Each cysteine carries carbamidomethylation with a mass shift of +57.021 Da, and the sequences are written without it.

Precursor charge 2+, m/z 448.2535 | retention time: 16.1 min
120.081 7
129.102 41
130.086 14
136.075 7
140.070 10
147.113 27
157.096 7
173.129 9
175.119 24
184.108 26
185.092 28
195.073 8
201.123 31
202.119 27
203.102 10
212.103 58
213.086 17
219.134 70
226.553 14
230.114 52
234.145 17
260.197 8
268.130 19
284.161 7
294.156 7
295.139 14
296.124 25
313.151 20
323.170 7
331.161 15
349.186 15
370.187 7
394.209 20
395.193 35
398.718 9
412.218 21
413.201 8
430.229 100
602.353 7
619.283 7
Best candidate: VGHVNELK [0.80] or another sequence or form [0.20]
Labelled peaks: 129.102 a2, 130.086 y1-NH3, 147.113 y1, 157.096 b2, 260.197 y2, 294.156 b3, 398.718 y7++, 602.353 y5, 619.283 b6-NH3

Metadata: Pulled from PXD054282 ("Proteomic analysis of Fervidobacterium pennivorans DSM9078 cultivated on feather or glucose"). organism=Fervidobacterium pennivorans DSM 9078. Enzymatic digestion was performed using trypsin. The mass spectrometer used for acquisition was Orbitrap Exploris 480.